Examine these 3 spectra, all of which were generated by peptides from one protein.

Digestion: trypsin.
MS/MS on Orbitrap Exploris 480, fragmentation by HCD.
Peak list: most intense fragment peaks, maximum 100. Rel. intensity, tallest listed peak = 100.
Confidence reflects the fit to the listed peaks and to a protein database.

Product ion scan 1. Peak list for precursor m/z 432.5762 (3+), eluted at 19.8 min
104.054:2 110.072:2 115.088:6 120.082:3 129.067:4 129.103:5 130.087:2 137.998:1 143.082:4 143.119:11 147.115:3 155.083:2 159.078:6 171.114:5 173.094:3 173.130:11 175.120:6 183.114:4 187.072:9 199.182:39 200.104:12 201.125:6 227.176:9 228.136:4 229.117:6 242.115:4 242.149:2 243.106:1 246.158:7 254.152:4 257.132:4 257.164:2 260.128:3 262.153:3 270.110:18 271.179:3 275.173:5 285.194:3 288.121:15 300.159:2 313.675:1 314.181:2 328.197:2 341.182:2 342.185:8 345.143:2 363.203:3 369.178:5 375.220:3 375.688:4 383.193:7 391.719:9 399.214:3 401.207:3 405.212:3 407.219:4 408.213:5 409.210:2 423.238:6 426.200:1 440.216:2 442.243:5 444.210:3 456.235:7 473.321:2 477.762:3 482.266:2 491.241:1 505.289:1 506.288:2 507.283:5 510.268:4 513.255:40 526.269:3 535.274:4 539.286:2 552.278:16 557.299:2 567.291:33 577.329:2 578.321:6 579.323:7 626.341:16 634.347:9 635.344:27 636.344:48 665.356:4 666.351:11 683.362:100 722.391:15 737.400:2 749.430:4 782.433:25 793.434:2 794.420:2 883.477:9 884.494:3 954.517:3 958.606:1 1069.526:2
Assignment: ILDATVGLGGHSR
How sure: 0.99
Interpreted peaks: 175.12: y1, 262.15: y2, 399.21: y3, 456.24: y4, 513.26: y5, 257.13: y5(2+), 626.34: y6, 313.68: y6(2+), 683.36: y7, 342.19: y7(2+), 782.43: y8, 391.72: y8(2+), 883.48: y9, 442.24: y9(2+), 954.52: y10, 477.76: y10(2+), 535.27: y11(2+), 227.18: b2, 665.36: y7-H2O, 526.27: y11-H2O(2+), 199.18: a2, 143.12: internal GL-CO, 155.08: internal AT-H2O, 159.08: internal DA-CO, 171.11: internal GL, 173.09: internal AT, 173.13: internal TV-CO, 183.11: internal TV-H2O, 187.07: internal DA, 201.13: internal TV, 228.14: internal GLG, 229.12: internal LD, 270.11: internal DAT-H2O, 288.12: internal DAT, 300.16: internal LDA, 401.21: internal LDAT, 110.07: H immonium
Looks chimeric with: AAGIFTER, 2+, precursor 432.74. Ions: 143.08: b2, 200.10: b3, 405.21: y3, 552.28: y4, 722.39: y6

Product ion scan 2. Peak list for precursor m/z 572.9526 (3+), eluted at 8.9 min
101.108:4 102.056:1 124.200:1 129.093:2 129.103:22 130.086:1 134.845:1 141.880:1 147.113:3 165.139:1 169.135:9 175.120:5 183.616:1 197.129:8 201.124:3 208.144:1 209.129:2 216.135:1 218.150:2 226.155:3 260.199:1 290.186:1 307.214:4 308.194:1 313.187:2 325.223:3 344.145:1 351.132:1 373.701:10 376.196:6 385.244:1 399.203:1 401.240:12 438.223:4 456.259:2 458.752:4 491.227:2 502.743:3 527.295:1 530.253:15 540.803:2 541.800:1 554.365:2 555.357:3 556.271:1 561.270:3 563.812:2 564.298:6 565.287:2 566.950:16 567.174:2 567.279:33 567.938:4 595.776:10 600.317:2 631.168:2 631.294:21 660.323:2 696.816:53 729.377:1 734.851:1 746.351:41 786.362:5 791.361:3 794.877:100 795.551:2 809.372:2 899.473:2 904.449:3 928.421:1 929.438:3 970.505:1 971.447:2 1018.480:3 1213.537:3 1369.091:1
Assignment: KPVMAGEEEVRDNSR
How sure: 0.99
Interpreted peaks: 175.12: y1, 376.20: y3, 491.23: y4, 373.70: y6(2+), 438.22: y7(2+), 502.74: y8(2+), 595.78: y10(2+), 631.29: y11(2+), 696.82: y12(2+), 746.35: y13(2+), 794.88: y14(2+), 530.25: y14(3+), 226.16: b2, 325.22: b3, 971.45: b9, 786.36: y14-NH3(2+), 208.14: b2-H2O, 209.13: b2-NH3, 307.21: b3-H2O, 101.11: a1, 566.95: parent-H2O(3+), 567.28: parent-NH3(3+), 169.14: internal PV-CO, 197.13: internal PV, 102.06: E immonium
Looks chimeric with: KNLMSPEEAK, 2+, precursor 573.80. Ions: 147.11: y1, 218.15: y2, 660.32: y6, 791.36: y7, 904.45: y8, 929.44: b8

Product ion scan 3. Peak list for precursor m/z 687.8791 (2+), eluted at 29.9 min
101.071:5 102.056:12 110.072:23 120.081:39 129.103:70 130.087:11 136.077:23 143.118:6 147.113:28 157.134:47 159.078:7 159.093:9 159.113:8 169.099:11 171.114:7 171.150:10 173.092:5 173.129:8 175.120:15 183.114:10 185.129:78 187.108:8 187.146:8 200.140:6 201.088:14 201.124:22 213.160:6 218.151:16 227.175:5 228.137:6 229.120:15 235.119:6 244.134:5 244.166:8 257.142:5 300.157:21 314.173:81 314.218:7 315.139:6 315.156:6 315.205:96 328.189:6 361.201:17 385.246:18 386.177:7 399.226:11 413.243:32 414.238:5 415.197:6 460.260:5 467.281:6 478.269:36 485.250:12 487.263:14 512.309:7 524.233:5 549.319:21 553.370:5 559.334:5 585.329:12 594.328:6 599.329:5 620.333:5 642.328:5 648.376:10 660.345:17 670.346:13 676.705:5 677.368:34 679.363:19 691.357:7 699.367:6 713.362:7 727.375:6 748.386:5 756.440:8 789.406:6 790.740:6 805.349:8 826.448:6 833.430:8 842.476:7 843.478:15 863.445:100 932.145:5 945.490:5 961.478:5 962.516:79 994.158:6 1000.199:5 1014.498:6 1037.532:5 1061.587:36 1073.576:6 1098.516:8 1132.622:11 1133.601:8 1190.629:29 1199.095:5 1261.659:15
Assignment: LAEVVWQAYPAK
How sure: 0.99
Interpreted peaks: 147.11: y1, 218.15: y2, 315.21: y3, 478.27: y4, 677.37: y6, 863.45: y7, 962.52: y8, 1061.59: y9, 1190.63: y10, 1261.66: y11, 185.13: b2, 314.17: b3, 413.24: b4, 512.31: b5, 826.45: b7, 129.10: y1-H2O, 130.09: y1-NH3, 200.14: y2-H2O, 201.12: y2-NH3, 460.26: y4-H2O, 660.35: y6-NH3, 945.49: y8-NH3, 157.13: a2, 385.25: a4, 679.36: parent-NH3(2+), 169.10: internal PA, 173.09: internal AE-CO, 201.09: internal AE, 229.12: internal EV, 300.16: internal AEV, 328.19: internal EVV, 399.23: internal AEVV, 485.25: internal VWQA, 101.07: Q immonium, 102.06: E immonium, 136.08: Y immonium, 159.09: W immonium

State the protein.
Ribosomal RNA small subunit methyltransferase H (rsmH, A0A4P6HZ71, Solidesulfovibrio carbinolicus).

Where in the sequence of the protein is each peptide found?
ILDATVGLGGHSR (27-39), LAEVVWQAYPAK (186-197), KPVMAGEEEVRDNSR (289-303).

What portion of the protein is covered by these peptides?
Coverage by residue: 40 of 324 (12%).